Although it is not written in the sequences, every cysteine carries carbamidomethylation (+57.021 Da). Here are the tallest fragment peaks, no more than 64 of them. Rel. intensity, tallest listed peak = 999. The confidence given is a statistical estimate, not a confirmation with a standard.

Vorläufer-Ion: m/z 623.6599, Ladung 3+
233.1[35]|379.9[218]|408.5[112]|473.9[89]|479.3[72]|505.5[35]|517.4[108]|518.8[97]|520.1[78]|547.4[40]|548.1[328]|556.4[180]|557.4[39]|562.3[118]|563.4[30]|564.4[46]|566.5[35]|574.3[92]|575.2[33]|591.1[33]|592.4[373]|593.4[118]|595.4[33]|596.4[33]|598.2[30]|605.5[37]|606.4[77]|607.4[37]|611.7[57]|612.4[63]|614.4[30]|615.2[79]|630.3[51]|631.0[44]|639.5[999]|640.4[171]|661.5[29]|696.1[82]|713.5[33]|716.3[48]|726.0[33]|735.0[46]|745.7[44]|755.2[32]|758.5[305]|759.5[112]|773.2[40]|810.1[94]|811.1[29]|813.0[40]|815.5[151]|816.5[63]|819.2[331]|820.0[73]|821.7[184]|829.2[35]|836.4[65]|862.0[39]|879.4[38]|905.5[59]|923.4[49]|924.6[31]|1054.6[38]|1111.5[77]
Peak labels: y6+ at 562.3; y8+ at 758.5; y8++ at 379.9; y9+ at 815.5; y9++ at 408.5; y10++ at 473.9; y11++ at 517.4; y12++ at 591.1; y13++ at 639.5; y14++ at 696.1; y16++ at 819.2; b2+ at 233.1; b4+ at 479.3; b5+ at 592.4; b7+ at 836.4; b8+ at 923.4; b9+ at 1054.6; b10+ at 1111.5; b10++ at 556.4; b17++ at 862.0; b5-H2O+ at 574.3; b8-H2O+ at 905.5; b9-H2O++ at 518.8; a5+ at 564.4; y16-H2O++ or b16-NH3++ at 810.1; y6+ 13C at 563.4; b5-H2O+ 13C at 575.2; b5+ 13C at 593.4; y8+ 13C at 759.5; y9+ 13C at 816.5; b8+ 13C at 924.6
Proposed sequence: TMFVIPFSMGPVGSALSK
Reliability: 99%
Alternatives: none close
Mods: none; Chemical formula: C86H137N19O23S2; Mass error: +0.1 ppm; Bonds covered: 10 of 17; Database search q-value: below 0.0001; Precursor neutral mass: 1867.958 Da; Residues whose order the peaks leave open: T1-M2, F3-V4, P11-V12, G13-S17

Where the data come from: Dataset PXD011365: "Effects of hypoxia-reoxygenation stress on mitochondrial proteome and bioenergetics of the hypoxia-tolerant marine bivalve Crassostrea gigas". Taxonomy: Magallana gigas. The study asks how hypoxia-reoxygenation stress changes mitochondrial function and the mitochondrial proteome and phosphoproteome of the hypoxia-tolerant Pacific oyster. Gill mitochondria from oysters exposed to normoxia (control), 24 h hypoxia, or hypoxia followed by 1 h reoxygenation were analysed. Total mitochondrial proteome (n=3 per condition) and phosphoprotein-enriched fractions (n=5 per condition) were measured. Gill mitochondria isolated; total proteins separated by 1D PAGE and in-gel trypsin digested (LTQ Orbitrap Classic), or phosphoproteins enriched with Pro-Q Diamond, short 1D PAGE cleanup, in-gel digestion, StageTips; C18 nanoLC, data-dependent CID MS/MS on LTQ Orbitrap Velos. Recorded for this sample: material: gill mitochondria; extract: phosphoprotein-enriched mitochondrial proteins. The proteins had been digested by trypsin. Fragment tolerance: 0.5 m/z.